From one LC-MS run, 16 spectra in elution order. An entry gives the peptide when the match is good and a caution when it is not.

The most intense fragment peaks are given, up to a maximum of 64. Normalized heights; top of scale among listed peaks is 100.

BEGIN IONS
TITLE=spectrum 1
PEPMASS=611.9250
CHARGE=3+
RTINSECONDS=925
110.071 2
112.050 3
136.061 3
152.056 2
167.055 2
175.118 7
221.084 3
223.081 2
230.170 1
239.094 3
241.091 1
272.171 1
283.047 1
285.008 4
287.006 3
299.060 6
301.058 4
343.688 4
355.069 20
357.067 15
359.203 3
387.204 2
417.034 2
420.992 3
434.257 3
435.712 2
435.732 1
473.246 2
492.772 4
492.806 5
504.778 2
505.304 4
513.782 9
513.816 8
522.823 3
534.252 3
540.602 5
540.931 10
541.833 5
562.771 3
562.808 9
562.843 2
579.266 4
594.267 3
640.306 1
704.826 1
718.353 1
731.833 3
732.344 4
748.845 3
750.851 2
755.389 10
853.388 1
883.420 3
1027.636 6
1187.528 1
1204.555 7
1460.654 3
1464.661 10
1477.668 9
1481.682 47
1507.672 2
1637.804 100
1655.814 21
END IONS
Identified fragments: [(755.389, "y7-H3PO4+"), (175.118, "y1+"), (343.688, "y6++"), (579.266, "prec-H3PO4+++"), (883.420, "b5-H3PO4+"), (434.257, "b1+"), (359.203, "y3+"), (473.246, "y4+"), (110.071, "H immonium"), (435.712, "y8-H3PO4++")]
Possible identities:
  [+304.2071]-EHS[+79.9663]QDS[+79.9663]GRNPSR | fairly confident
Formula: C60[13C]7H111N23[15N]2O31P2
Error: +0.2 ppm
Intensity explained: 10%
Taxon: Mus musculus
Neutral mass: 1832.753 Da
Order not fixed by the main ion series: H2-S6, G7-R8, P10-S11

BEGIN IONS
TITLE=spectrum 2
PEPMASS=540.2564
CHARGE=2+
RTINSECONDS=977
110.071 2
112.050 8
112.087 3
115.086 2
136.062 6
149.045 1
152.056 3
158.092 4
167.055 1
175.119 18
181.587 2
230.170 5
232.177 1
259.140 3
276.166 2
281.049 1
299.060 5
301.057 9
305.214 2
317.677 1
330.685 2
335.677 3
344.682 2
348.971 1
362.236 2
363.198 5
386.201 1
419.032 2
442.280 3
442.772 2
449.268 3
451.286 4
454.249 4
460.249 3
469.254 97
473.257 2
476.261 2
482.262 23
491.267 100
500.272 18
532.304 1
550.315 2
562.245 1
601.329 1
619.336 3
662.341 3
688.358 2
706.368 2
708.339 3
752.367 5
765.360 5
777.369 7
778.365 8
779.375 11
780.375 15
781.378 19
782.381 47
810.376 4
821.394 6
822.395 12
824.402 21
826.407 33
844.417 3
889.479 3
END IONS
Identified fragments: [(491.267, "prec-H3PO4++"), (175.119, "y1+"), (363.198, "y3+"), (158.092, "y1-NH3+"), (619.336, "b4-H3PO4+"), (259.140, "y2-NH3+"), (449.268, "b2+"), (112.087, "R-NH3 immonium"), (276.166, "y2+"), (305.214, "tag ion"), (362.236, "b1+"), (706.368, "b5-H3PO4+"), (550.315, "b3+"), (532.304, "b3-H2O+")]
Possible identities:
  [+304.2071]-GSTS[+79.9663]STR | fairly confident
  [+304.2071]-GST[+79.9663]SSTR | doubtful
These differ only in where the modification sits.
Formula: C33[13C]7H72N11[15N]2O19P
Error: +0.2 ppm
Intensity explained: 26%
Neutral mass: 1078.498 Da
Order not fixed by the main ion series: none

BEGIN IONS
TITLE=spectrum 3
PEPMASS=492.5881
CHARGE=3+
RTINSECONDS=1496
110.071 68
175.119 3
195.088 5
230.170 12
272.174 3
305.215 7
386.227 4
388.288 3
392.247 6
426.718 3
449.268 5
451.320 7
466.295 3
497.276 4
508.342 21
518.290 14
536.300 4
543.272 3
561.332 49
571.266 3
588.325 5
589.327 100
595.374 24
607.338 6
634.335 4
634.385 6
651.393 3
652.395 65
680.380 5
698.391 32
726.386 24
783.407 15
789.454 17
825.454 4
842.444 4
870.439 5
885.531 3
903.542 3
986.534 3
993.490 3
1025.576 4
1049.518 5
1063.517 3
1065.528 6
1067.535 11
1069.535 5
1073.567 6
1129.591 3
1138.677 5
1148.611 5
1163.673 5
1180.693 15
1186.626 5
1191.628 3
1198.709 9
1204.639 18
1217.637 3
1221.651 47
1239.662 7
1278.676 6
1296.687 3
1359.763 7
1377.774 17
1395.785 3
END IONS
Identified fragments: [(589.327, "b4-H3PO4+"), (110.071, "H immonium"), (652.395, "y4+"), (595.374, "y3+"), (726.386, "b5-H3PO4+"), (508.342, "y2+"), (789.454, "y5+"), (783.407, "b6-H3PO4+"), (518.290, "b3-H3PO4+"), (451.320, "y1+"), (305.215, "tag ion"), (634.385, "y4-H2O+"), (392.247, "b1+"), (449.268, "b2+"), (195.088, "HG internal"), (870.439, "b7-H3PO4+"), (386.227, "y5-H2O++"), (986.534, "y8-H3PO4+")]
Possible identities:
  [+304.2071]-SGS[+79.9663]AHGSGK[+304.2071] | confident
Formula: C46[13C]14H101N14[15N]4O22P
Error: -0.1 ppm
Intensity explained: 52%
Taxon: Mus musculus
Neutral mass: 1474.742 Da
Order not fixed by the main ion series: S3-A4

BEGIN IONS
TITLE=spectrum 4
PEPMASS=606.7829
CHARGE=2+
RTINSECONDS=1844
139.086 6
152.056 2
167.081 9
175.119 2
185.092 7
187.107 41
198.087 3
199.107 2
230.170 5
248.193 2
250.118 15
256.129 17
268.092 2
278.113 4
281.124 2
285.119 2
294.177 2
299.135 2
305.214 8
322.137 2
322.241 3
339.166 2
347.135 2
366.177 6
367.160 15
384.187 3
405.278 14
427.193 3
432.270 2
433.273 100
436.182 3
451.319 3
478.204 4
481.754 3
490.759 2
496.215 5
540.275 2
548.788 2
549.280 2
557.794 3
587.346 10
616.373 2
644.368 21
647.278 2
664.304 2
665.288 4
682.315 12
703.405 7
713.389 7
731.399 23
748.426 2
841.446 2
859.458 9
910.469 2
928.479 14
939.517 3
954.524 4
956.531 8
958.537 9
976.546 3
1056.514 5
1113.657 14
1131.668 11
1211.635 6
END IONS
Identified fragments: [(433.273, "b1+"), (187.107, "y2+"), (731.399, "b5+"), (644.368, "b4+"), (256.129, "y3-H3PO4+"), (405.278, "a1+"), (928.479, "b7-H3PO4+"), (682.315, "y8-H3PO4+"), (587.346, "b3+"), (859.458, "b6+"), (305.214, "tag ion"), (703.405, "a5+"), (713.389, "b5-H2O+"), (384.187, "y4-H3PO4+"), (427.193, "PGGSQ internal"), (557.794, "prec-H3PO4++"), (299.135, "PGGS internal"), (616.373, "a4+"), (841.446, "b6-H2O+")]
Possible identities:
  [+304.2071]-QPGGSQS[+79.9663]PA | confident
Formula: C41[13C]7H79N12[15N]2O20P
Error: +0.3 ppm
Intensity explained: 60%
Taxon: Mus musculus
Neutral mass: 1211.551 Da
Order not fixed by the main ion series: P2-G3, P8-A9

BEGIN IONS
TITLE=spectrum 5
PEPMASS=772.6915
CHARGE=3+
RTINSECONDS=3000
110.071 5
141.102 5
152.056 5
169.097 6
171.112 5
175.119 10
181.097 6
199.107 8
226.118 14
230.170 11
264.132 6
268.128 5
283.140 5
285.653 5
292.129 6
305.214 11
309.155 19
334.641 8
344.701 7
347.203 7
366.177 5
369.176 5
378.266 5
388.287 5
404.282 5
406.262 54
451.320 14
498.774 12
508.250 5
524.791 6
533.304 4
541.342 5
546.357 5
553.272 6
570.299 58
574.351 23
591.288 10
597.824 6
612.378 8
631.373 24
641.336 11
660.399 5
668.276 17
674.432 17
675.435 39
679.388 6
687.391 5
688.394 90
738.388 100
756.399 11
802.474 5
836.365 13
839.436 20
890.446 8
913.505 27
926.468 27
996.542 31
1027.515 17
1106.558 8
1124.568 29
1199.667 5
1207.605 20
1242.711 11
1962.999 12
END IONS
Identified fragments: [(738.388, "y8-H3PO4+"), (688.394, "b5+"), (570.299, "y6-H3PO4+"), (406.262, "b1+"), (996.542, "b8-H3PO4+"), (1124.568, "y12-H3PO4+"), (913.505, "b7+"), (926.468, "y10-H3PO4+"), (631.373, "b4+"), (574.351, "b3+"), (839.436, "y9-H3PO4+"), (668.276, "y6+"), (1027.515, "y11-H3PO4+"), (226.118, "PQ internal"), (836.365, "y8+"), (641.336, "y7-H3PO4+"), (305.214, "tag ion"), (175.119, "y1+"), (199.107, "PT internal"), (334.641, "y6++"), (347.203, "y3+"), (181.097, "PT-H2O internal"), (169.097, "PA internal"), (171.112, "PT-CO internal"), (378.266, "a1+"), (285.653, "y6-H3PO4++"), (546.357, "a3+"), (508.250, "PAGGPQ internal"), (660.399, "a5+"), (141.102, "PA-CO internal"), (283.140, "GPQ internal")]
Possible identities:
  [+304.2071]-TPAGGPQT[+79.9663]PTSTPAPGS[+79.9663]ATR | fairly confident
Formula: C85[13C]7H153N25[15N]2O38P2
Error: +0.3 ppm
Intensity explained: 68%
Taxon: Mus musculus
Neutral mass: 2315.053 Da
Order not fixed by the main ion series: P2-A3, P6-Q7, T8-T12, P13-A14, P15-S17, A18-T19

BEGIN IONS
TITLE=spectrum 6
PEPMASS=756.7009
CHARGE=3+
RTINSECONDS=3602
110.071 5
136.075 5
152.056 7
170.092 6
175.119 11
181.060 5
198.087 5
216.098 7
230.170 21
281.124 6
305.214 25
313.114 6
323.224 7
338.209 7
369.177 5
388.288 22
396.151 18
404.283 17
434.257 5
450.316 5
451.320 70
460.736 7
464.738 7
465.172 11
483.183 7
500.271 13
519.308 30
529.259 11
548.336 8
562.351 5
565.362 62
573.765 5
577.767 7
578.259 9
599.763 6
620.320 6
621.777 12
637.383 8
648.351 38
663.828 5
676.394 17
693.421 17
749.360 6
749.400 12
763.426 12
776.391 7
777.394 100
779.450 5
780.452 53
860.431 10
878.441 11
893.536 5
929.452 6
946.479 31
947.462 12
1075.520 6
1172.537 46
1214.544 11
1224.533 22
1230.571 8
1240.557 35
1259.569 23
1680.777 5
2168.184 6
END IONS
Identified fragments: [(777.394, "b4+"), (451.320, "y1+"), (565.362, "y2+"), (780.452, "y4+"), (648.351, "b3+"), (519.308, "b2+"), (305.214, "tag ion"), (676.394, "y3-NH3+"), (693.421, "y3+"), (404.283, "b1+"), (749.400, "a4+"), (763.426, "y4-NH3+"), (947.462, "b6-H3PO4+"), (878.441, "b5+"), (860.431, "b5-H2O+"), (548.336, "y2-NH3+"), (216.098, "SQ internal"), (1075.520, "b7-H3PO4+"), (893.536, "y5+"), (198.087, "SQ-H2O internal")]
Possible identities:
  [+304.2071]-VDEETS[+79.9663]QDSLSQNK[+304.2071] | leaning
  [+304.2071]-VDEETSQDS[+79.9663]LSQNK[+304.2071] | doubtful
These differ only in where the modification sits.
Taxon: Mus musculus
Neutral mass: 2267.081 Da

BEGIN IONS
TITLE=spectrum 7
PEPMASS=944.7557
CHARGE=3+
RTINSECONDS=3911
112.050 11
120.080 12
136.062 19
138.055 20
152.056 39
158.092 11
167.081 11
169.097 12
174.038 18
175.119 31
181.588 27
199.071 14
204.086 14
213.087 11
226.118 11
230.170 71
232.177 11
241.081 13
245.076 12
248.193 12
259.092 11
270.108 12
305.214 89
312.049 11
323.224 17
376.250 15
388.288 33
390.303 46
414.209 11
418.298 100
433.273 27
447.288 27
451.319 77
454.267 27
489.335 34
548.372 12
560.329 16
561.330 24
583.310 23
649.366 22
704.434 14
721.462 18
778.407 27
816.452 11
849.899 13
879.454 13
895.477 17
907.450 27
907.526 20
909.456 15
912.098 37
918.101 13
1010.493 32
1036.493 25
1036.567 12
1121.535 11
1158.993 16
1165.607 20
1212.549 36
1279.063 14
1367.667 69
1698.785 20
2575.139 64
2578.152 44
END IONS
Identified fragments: [(418.298, "b1+"), (305.214, "tag ion"), (451.319, "y1+"), (1367.667, "y10+"), (390.303, "a1+"), (912.098, "prec-H3PO4+++"), (489.335, "b2+"), (454.267, "y6++"), (778.407, "b4+"), (907.450, "b5+"), (1036.493, "b6+"), (583.310, "y8++"), (649.366, "b3+"), (1698.785, "y13-H3PO4+"), (907.526, "y6+"), (1165.607, "y8+"), (721.462, "y4+"), (1158.993, "y18-H3PO4++"), (704.434, "y4-NH3+"), (241.081, "EE-H2O internal"), (849.899, "y13-H3PO4++"), (879.454, "a5+"), (1036.567, "y7+"), (120.080, "F immonium"), (245.076, "DE internal"), (259.092, "EE internal")]
Possible identities:
  [+304.2071]-IAC[+57.0215]EEEFS[+79.9663]DSDEEGEGGRK[+304.2071] | confident
Formula: C101[13C]14H181N26[15N]4O48PS
Error: -0.0 ppm
Intensity explained: 50%
Taxon: Mus musculus
Neutral mass: 2831.245 Da
Order not fixed by the main ion series: F7-D9, S10-D11, G14-E15, G16-R18

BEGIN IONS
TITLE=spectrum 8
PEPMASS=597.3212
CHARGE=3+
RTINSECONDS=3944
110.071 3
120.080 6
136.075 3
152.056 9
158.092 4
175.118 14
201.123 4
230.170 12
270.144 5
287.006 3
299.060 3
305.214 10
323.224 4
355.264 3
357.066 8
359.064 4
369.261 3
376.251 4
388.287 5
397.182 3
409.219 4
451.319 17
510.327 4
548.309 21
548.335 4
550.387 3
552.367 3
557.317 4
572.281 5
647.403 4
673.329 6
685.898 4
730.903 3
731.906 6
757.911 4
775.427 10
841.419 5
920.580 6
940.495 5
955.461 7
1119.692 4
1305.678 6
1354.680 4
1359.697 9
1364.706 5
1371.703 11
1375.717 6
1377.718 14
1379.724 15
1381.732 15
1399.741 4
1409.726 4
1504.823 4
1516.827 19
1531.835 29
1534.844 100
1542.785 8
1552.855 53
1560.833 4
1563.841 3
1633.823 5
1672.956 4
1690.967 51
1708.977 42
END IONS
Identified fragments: [(1381.732, "b6+"), (175.118, "y1+"), (305.214, "tag ion"), (955.461, "y8-H3PO4+"), (673.329, "y5+"), (920.580, "b3-H3PO4+"), (120.080, "F immonium"), (572.281, "y4+"), (1364.706, "b6-NH3+"), (841.419, "y7-H3PO4+"), (409.219, "y3+"), (510.327, "b4-H3PO4++"), (685.898, "b7-H3PO4++"), (158.092, "y1-NH3+"), (369.261, "b1++"), (136.075, "Y immonium")]
Possible identities:
  [+304.2071]-K[+304.2071]NS[+79.9663]VTYSFR | fairly confident
Formula: C65[13C]14H127N16[15N]4O24P
Error: -0.2 ppm
Intensity explained: 15%
Taxon: Mus musculus
Neutral mass: 1788.942 Da
Order not fixed by the main ion series: N2-V4, S7-F8

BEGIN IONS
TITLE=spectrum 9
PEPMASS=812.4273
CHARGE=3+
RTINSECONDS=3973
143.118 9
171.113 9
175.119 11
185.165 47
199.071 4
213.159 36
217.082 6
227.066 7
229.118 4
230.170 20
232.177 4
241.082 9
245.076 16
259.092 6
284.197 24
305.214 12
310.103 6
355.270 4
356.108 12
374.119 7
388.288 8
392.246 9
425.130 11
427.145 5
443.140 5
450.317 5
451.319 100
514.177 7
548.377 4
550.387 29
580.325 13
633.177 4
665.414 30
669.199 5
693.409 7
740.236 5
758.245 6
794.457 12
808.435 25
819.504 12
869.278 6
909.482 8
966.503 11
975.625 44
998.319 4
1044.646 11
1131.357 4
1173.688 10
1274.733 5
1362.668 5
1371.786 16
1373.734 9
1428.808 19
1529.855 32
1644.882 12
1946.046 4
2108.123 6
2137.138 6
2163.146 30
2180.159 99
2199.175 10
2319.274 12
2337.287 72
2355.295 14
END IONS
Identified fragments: [(975.625, "y6+"), (1529.855, "y12-H3PO4+"), (665.414, "a4+"), (808.435, "b5+"), (1428.808, "y11-H3PO4+"), (1371.786, "y10-H3PO4+"), (580.325, "b3+"), (1644.882, "y13-H3PO4+"), (305.214, "tag ion"), (175.119, "y1+"), (1044.646, "y7-H3PO4+"), (966.503, "b7+"), (1173.688, "y8-H3PO4+"), (392.246, "b1+"), (909.482, "b6+"), (693.409, "b4+"), (1274.733, "y9-H3PO4+"), (1362.668, "b11-H3PO4+"), (1946.046, "y16-H3PO4+")]
Possible identities:
  [+304.2071]-STSIDTGPTES[+79.9663]PASLK[+304.2071]R | confident
Formula: C88[13C]14H174N23[15N]4O38P
Error: -0.0 ppm
Intensity explained: 28%
Taxon: Mus musculus
Neutral mass: 2434.260 Da
Order not fixed by the main ion series: T2-S3, P8-S11, P12-K16

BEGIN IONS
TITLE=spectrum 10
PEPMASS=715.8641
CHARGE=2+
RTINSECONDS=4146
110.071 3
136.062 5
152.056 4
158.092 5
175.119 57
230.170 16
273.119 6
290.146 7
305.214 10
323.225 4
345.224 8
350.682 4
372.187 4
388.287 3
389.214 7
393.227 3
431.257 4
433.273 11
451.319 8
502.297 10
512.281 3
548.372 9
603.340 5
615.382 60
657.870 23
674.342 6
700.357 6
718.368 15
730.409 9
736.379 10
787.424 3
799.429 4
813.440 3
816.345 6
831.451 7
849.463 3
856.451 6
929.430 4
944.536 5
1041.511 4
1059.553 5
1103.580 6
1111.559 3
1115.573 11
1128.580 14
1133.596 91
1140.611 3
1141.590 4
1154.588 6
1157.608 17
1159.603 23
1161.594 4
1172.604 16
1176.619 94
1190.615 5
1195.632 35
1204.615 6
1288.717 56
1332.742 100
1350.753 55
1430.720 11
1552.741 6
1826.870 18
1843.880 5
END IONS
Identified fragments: [(615.382, "y5+"), (175.119, "y1+"), (718.368, "b4-H3PO4+"), (433.273, "b1+"), (1430.720, "prec+"), (305.214, "tag ion"), (502.297, "y4+"), (730.409, "y6+"), (389.214, "y3+"), (831.451, "b5-H3PO4+"), (290.146, "y2+"), (816.345, "b4+"), (273.119, "y2-NH3+"), (603.340, "b3-H3PO4+"), (158.092, "y1-NH3+"), (944.536, "b6-H3PO4+"), (799.429, "y7-H3PO4+"), (1141.590, "b7+"), (372.187, "y3-NH3+"), (929.430, "b5+")]
Possible identities:
  [+304.2071]-QTS[+79.9663]DILVDR | fairly confident
  [+304.2071]-QT[+79.9663]SDILVDR | doubtful
These differ only in where the modification sits.
Formula: C51[13C]7H101N14[15N]2O23P
Error: -0.2 ppm
Intensity explained: 26%
Taxon: Mus musculus
Neutral mass: 1429.714 Da
Order not fixed by the main ion series: T2-S3

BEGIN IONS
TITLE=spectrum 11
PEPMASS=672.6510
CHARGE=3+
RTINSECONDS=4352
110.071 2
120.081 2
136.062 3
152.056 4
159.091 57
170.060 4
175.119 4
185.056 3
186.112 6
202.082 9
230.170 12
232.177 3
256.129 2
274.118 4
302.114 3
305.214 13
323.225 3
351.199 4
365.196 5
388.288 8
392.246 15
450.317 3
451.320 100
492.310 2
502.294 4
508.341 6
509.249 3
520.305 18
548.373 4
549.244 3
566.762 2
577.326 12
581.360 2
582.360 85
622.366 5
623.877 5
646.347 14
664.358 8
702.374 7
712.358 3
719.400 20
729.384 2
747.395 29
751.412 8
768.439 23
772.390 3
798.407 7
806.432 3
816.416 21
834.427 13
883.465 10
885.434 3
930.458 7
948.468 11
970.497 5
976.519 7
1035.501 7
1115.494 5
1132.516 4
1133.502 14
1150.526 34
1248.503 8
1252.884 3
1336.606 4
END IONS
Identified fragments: [(451.320, "y1+"), (582.360, "y2+"), (159.091, "W immonium"), (1150.526, "b9-H3PO4+"), (747.395, "b5-H3PO4+"), (768.439, "y3+"), (520.305, "b2+"), (392.246, "b1+"), (646.347, "b4-H2O+"), (834.427, "b6-H3PO4+"), (305.214, "tag ion"), (577.326, "b3+"), (948.468, "b7-H3PO4+"), (883.465, "y4+"), (202.082, "SN internal"), (664.358, "b4+"), (751.412, "y3-NH3+"), (1248.503, "b9+"), (1035.501, "b8-H3PO4+"), (970.497, "y5+"), (502.294, "b2-H2O+"), (274.118, "DW-CO internal"), (1336.606, "b10-H3PO4+"), (302.114, "DW internal"), (492.310, "a2+")]
Possible identities:
  [+304.2071]-SQGST[+79.9663]SNSDWMK[+304.2071] | tentative
  [+304.2071]-SQGSTS[+79.9663]NSDWMK[+304.2071] | tentative
  [+304.2071]-SQGS[+79.9663]TSNSDWMK[+304.2071] | doubtful
These differ only in where the modification sits.
Taxon: Mus musculus
Neutral mass: 2014.931 Da

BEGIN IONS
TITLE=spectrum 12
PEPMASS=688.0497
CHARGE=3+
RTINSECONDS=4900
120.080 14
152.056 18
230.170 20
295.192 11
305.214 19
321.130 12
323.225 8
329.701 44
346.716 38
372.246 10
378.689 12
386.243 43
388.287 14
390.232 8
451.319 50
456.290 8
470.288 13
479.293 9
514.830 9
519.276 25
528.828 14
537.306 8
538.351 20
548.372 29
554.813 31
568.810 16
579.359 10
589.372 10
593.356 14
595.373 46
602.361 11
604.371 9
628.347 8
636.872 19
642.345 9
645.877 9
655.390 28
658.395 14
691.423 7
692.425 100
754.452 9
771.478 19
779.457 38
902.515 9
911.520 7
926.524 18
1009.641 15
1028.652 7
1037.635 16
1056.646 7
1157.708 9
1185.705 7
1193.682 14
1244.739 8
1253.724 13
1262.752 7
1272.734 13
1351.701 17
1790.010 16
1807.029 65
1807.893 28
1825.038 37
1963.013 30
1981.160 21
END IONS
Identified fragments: [(692.425, "y4+"), (451.319, "y1+"), (595.373, "y3+"), (329.701, "b3-H3PO4++"), (386.243, "b4-H3PO4++"), (779.457, "y5+"), (346.716, "y4++"), (655.390, "prec-H3PO4+++"), (519.276, "b6++"), (538.351, "y2+"), (305.214, "tag ion"), (636.872, "b9-H3PO4++"), (771.478, "b4-H3PO4+"), (926.524, "y6+"), (568.810, "b7++"), (658.395, "b3-H3PO4+"), (593.356, "b8-H3PO4++"), (120.080, "F immonium"), (1193.682, "y9+"), (470.288, "b6-H3PO4++"), (1272.734, "b9-H3PO4+"), (378.689, "b3++"), (295.192, "b2++"), (589.372, "b2+"), (642.345, "b8++"), (390.232, "y5++"), (1185.705, "b8-H3PO4+")]
Possible identities:
  [+304.2071]-QRS[+79.9663]LPAVFSPGSK[+304.2071] | confident
Formula: C77[13C]14H151N20[15N]4O27P
Error: +0.2 ppm
Intensity explained: 54%
Taxon: Mus musculus
Neutral mass: 2061.127 Da
Order not fixed by the main ion series: Q1-R2, P5-A6

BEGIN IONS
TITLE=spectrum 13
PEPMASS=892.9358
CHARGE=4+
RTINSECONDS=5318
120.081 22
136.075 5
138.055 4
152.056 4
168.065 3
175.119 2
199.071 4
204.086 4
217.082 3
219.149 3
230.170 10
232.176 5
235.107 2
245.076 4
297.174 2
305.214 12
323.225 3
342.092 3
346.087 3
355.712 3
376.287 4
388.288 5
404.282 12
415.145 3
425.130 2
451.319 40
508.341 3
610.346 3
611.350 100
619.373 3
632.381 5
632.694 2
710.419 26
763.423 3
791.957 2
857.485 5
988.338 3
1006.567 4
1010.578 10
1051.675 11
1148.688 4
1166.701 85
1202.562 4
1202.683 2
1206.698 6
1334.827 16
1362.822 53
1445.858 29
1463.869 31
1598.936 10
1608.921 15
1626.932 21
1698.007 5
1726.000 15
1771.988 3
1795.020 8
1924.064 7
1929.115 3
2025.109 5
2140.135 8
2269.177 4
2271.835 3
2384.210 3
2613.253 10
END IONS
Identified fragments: [(611.350, "y2+"), (1166.701, "b5+"), (1362.822, "b7+"), (451.319, "y1+"), (1463.869, "b8+"), (1445.858, "b8-H2O+"), (710.419, "y3+"), (120.081, "F immonium"), (1626.932, "b9+"), (1334.827, "a7+"), (1726.000, "b10+"), (1608.921, "b9-H2O+"), (305.214, "tag ion"), (404.282, "b1+"), (1051.675, "b4+"), (1598.936, "a9+"), (2140.135, "b14-H3PO4+"), (1795.020, "b11-H3PO4+"), (1924.064, "b12-H3PO4+"), (857.485, "y4+"), (632.381, "b6++"), (1698.007, "a10+"), (136.075, "Y immonium"), (2025.109, "b13-H3PO4+"), (376.287, "a1+"), (2269.177, "b15-H3PO4+"), (245.076, "DE internal"), (1202.562, "y7+"), (1148.688, "b5-H2O+"), (199.071, "TD-H2O internal"), (217.082, "TD internal"), (346.087, "DDD internal"), (619.373, "b3+"), (2384.210, "b16-H3PO4+"), (763.423, "SQK[+304.2071]D internal"), (355.712, "y3++")]
Possible identities:
  [+304.2071]-VSQK[+304.2071]DPVTYVS[+79.9663]ETDEDDDFVC[+57.0215]K[+304.2071] | fairly confident
  [+304.2071]-VSQK[+304.2071]DPVTYVSET[+79.9663]DEDDDFVC[+57.0215]K[+304.2071] | doubtful
These differ only in where the modification sits.
Formula: C133[13C]21H242N29[15N]6O56PS
Error: -0.2 ppm
Intensity explained: 84%
Taxon: Mus musculus
Neutral mass: 3567.714 Da
Order not fixed by the main ion series: S2-Q3, S11-E15

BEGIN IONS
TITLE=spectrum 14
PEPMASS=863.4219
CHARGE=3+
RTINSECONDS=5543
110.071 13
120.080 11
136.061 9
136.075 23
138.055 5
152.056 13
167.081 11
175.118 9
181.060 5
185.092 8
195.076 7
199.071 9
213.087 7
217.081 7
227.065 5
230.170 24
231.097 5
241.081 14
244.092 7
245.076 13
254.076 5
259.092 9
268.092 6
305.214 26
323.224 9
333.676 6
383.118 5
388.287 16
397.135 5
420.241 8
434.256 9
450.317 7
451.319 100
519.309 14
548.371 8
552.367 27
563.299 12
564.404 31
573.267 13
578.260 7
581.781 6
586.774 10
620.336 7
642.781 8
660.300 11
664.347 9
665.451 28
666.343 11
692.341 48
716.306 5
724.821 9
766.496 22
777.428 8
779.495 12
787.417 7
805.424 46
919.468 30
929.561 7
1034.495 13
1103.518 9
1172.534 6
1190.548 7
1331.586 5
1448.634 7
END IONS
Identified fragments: [(451.319, "y1+"), (692.341, "b3+"), (805.424, "b4+"), (564.404, "y2+"), (919.468, "b5+"), (665.451, "y3+"), (305.214, "tag ion"), (136.075, "Y immonium"), (766.496, "y4+"), (241.081, "EE-H2O internal"), (1034.495, "b6+"), (563.299, "b2+"), (259.092, "EE internal"), (199.071, "SE-H2O internal"), (664.347, "a3+"), (434.256, "b1+"), (1103.518, "b7-H3PO4+"), (777.428, "a4+"), (929.561, "y5+"), (1448.634, "b10-H3PO4+"), (217.081, "SE internal"), (787.417, "b4-H2O+"), (1190.548, "b8-H3PO4+"), (231.097, "EE-CO internal")]
Possible identities:
  [+304.2071]-EEELNDS[+79.9663]SEELYTTIK[+304.2071] | tentative
  [+304.2071]-EEELNDSS[+79.9663]EELYTTIK[+304.2071] | tentative
These differ only in where the modification sits.
Taxon: Mus musculus
Neutral mass: 2587.244 Da

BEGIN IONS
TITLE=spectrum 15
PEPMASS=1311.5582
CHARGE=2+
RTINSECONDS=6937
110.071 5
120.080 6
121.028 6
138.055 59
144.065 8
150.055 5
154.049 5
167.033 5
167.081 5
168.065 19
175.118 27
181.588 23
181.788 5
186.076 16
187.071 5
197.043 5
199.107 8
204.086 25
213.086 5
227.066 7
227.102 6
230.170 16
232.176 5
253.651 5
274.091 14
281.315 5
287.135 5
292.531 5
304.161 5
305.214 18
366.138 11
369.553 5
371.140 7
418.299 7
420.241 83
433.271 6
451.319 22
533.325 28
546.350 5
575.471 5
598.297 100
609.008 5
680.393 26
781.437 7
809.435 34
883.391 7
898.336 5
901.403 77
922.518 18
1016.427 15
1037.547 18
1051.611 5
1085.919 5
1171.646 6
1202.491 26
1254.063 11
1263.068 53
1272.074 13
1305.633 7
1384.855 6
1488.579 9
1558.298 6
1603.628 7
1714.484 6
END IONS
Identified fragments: [(598.297, "y4+"), (420.241, "b1+"), (901.403, "y7+"), (809.435, "b4+"), (533.325, "b2+"), (175.118, "y1+"), (680.393, "b3+"), (1202.491, "y10+"), (305.214, "tag ion"), (922.518, "b5+"), (1037.547, "b6+"), (1016.427, "y8+"), (781.437, "a4+"), (883.391, "y7-H2O+"), (120.080, "F immonium"), (898.336, "y15-H2O++"), (304.161, "y2+"), (287.135, "y2-NH3+"), (187.071, "EG internal")]
Possible identities:
  [+304.2071]-DLFELDS[+79.9663]SEGEDSTDFFER | leaning
  [+304.2071]-DLFELDSS[+79.9663]EGEDSTDFFER | doubtful
These differ only in where the modification sits.
Taxon: Mus musculus
Neutral mass: 2621.102 Da

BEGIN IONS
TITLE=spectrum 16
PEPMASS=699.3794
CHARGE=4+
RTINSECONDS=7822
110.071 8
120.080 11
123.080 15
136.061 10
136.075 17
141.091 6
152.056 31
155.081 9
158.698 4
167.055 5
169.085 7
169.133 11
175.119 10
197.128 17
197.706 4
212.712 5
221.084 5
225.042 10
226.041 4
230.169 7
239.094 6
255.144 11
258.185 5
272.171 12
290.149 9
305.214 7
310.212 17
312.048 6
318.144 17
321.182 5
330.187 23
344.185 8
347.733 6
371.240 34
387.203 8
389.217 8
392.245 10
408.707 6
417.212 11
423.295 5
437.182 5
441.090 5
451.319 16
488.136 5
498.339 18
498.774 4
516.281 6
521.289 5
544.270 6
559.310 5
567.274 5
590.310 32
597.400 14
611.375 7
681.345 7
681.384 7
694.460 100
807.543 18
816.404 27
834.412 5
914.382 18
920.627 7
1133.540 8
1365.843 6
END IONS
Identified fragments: [(694.460, "y6+"), (590.310, "b3-H3PO4+"), (816.404, "b5-H3PO4+"), (914.382, "b5+"), (498.339, "y4+"), (807.543, "y7+"), (318.144, "PGY internal"), (197.128, "PV internal"), (310.212, "LPV internal"), (136.075, "Y immonium"), (272.171, "y2+"), (169.133, "PV-CO internal"), (417.212, "PGYV internal"), (255.144, "y2-NH3+"), (392.245, "b1+"), (175.119, "y1+"), (155.081, "PG internal"), (1133.540, "b8-H3PO4+"), (920.627, "y8+"), (305.214, "tag ion"), (516.281, "PGYVV internal"), (347.733, "y6++"), (1365.843, "y13+"), (521.289, "b2+"), (423.295, "LLPV internal")]
Possible identities:
  [+304.2071]-SES[+79.9663]PEPGYVVTSSGLLLPVLLPR | confident
Formula: C118[13C]7H206N27[15N]2O40P
Error: -0.2 ppm
Intensity explained: 54%
Taxon: Mus musculus
Neutral mass: 2793.488 Da
Order not fixed by the main ion series: S3-E5, P6-V10, T11-L15, P18-V19

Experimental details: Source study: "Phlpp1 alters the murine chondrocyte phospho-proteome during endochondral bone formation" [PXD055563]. Sample from Mus musculus. Digested with trypsin. Instrument = Orbitrap Fusion Lumos.